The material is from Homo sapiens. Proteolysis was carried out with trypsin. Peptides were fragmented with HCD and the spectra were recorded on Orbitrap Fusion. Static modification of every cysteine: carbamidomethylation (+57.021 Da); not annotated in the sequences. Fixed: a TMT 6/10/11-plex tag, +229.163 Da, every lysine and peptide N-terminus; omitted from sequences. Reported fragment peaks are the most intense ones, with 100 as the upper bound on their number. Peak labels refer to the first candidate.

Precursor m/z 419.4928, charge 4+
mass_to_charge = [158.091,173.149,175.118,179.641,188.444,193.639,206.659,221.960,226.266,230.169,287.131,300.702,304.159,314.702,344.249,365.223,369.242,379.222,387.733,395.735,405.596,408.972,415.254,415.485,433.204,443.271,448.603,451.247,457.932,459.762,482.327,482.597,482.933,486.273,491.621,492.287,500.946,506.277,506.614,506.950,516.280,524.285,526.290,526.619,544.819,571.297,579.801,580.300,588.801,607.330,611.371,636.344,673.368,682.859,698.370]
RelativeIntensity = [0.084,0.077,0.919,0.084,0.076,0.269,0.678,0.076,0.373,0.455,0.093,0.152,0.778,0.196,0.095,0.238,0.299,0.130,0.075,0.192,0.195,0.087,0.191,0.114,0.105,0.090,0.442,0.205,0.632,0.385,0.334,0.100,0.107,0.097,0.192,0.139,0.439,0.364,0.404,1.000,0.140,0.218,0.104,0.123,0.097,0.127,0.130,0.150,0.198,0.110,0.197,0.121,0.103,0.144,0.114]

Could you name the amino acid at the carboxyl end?
R, arginine.

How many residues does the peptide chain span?
Its length is 9 residues.

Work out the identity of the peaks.
175.12 [y1 +R] | 304.16 [y2 +E] | 433.20 [y3 +E] | 395.74 [y4++ +K] | 459.76 [y5++ +Q] | 524.29 [y6++ +E] | 588.80 [y7++ +E] | 193.64 [b1++ +R] | 314.70 [b3++ +IE] | 379.22 [b4++ +E] | 457.93 [b7+++ +QKE] | 500.95 [b8+++ +E] | 158.09 [y1-NH3] | 287.13 [y2-NH3] | 451.25 [y5-NH3++] | 579.80 [y7-H2O++] | 580.30 [y7-NH3++] | 636.34 [y8-H2O++] | 482.33 [b2-NH3] | 611.37 [b3-NH3] | 230.17 [tag ion]

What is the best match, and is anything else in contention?
RIEEQKEER
How sure: almost certain

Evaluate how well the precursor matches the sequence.
That is an error of -2.7 ppm, since the calculated m/z is 419.4939.